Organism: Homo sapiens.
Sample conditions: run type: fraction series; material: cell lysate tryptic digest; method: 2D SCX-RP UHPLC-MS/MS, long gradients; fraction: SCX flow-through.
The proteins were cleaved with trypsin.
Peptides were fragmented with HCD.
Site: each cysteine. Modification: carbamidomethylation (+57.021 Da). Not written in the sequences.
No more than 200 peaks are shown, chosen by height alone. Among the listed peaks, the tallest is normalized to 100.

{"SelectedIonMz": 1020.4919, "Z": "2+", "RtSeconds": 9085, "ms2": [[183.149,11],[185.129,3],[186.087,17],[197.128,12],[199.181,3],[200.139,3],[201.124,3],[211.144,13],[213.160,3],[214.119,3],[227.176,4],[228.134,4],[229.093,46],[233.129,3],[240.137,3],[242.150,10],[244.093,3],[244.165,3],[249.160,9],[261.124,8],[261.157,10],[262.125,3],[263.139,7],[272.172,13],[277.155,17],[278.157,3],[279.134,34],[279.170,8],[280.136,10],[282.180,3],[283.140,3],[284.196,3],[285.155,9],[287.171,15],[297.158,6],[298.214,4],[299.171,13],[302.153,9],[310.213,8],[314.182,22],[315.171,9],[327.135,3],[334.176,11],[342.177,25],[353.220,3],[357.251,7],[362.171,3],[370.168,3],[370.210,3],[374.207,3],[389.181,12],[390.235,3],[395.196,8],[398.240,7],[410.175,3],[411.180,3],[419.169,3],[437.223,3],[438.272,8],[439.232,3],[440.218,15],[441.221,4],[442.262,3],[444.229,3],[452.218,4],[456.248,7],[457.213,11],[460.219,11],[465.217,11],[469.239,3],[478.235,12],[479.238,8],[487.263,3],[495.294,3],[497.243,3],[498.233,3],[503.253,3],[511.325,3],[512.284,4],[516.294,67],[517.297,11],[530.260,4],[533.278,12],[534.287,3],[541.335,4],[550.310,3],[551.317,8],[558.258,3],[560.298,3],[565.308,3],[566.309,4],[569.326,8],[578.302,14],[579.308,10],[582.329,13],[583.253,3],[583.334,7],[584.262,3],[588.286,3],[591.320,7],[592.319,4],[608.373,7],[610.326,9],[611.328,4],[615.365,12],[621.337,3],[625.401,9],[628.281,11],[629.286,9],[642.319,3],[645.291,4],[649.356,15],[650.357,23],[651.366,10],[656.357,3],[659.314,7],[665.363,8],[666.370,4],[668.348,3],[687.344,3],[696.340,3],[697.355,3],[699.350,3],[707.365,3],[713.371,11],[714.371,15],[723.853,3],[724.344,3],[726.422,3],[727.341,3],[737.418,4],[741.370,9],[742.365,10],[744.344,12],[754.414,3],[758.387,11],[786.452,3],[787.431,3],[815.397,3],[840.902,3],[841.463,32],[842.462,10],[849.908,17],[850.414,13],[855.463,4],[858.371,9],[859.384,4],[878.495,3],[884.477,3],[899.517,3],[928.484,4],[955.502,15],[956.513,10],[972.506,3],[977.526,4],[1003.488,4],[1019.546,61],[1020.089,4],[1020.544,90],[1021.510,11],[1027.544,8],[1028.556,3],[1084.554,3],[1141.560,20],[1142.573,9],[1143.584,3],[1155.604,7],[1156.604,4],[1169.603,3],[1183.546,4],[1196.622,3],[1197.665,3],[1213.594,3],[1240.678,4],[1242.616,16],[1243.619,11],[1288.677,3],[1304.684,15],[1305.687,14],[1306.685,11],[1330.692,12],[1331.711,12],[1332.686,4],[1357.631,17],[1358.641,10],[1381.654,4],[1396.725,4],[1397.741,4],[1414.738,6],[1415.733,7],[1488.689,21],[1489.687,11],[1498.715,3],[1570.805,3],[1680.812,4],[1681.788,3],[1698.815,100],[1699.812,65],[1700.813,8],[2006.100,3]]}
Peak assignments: 272.17 is y2 +PR, 516.29 is y4 +PF, 615.37 is y5 +V, 841.46 is y7 +PE, 955.50 is y8 +N, 1084.55 is y9 +E, 1141.56 is y10 +G, 1242.62 is y11 +T, 1357.63 is y12 +D, 1488.69 is y13 +M, 1698.82 is y15 +PI, 849.91 is y15^2, 229.09 is b2 +[Carbamyl]-AN, 342.18 is b3 +I, 439.23 is b4 +P, 1680.81 is y15-18, 1681.79 is y15-17, 840.90 is y15-18^2, 314.18 is a3, 438.27 is int. NIPI, 440.22 is int. NPEV, 457.21 is int. PIMD, 558.26 is int. PIMDT, 441.22 is int. NPEV M+1, 517.30 is y4 M+1, 842.46 is y7 M+1, 850.41 is y15^2 M+1, 956.51 is y8 M+1, 1142.57 is y10 M+1, 1143.58 is y10 M+2, 1243.62 is y11 M+1, 1358.64 is y12 M+1, 1489.69 is y13 M+1, 1699.81 is y15 M+1, 1700.81 is y15 M+2
Best hit: [Carbamyl]-ANIPIMDTGENPEVPFPR (near certain, 99%)
Chemical formula: C89H138N24O29S
Theoretical neutral mass: 2038.9782 Da
Explained intensity: 36%
Taxon: Homo sapiens
Neutral mass: 2038.969 Da